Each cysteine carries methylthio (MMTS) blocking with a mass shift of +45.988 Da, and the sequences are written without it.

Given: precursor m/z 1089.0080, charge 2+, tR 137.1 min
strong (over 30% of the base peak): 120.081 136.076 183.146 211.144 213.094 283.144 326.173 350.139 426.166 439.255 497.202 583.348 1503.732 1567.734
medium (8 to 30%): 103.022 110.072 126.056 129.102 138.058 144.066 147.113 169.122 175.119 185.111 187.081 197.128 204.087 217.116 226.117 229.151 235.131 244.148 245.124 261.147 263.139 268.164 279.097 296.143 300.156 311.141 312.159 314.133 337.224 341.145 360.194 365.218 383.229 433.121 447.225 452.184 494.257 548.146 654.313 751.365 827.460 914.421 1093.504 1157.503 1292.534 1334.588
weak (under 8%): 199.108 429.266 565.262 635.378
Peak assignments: y1+ = 147.11 | y6+ = 751.37 | y7+ = 914.42 | y9+ = 1157.50 | y13+ = 1567.73 | b2+ = 311.14 | b3+ = 426.17 | b4+ = 497.20 | y1-H2O+ = 129.10 | y2-NH3+ = 217.12 | y13-CH4SO+ = 1503.73 | a2+ = 283.14 | internal DAL = 300.16 | internal LPD = 326.17 | internal PDVVNE = 654.31 | imm. F = 120.08 | imm. Y = 136.08
Proposed peptides:
1. FYDALPDVVNEYM(ox)QEISK | fairly high, 90%
Molecular formula: C98H145N21O33S
Calculated mass: 2176.0034 Da
Error: -0.9 ppm
Bond coverage: 8 of 17
Observed mass: 2176.001 Da
Order taken from the database: F1-Y2, P6-V9, N10-E11, M13-S17

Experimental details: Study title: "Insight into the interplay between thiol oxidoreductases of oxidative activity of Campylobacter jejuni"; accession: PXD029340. The sample comes from Campylobacter jejuni subsp. jejuni 81116. Conditions of this sample: strain: 81116; genome: CP000814; material: cells; extract: periplasmic proteins (osmotic shock, TCA precipitation); medium: BHI with 5% fetal bovine serum; time: 16-18 h; setting: microaerobic, 37 °C. The digesting enzyme was trypsin. Data acquired on Q Exactive.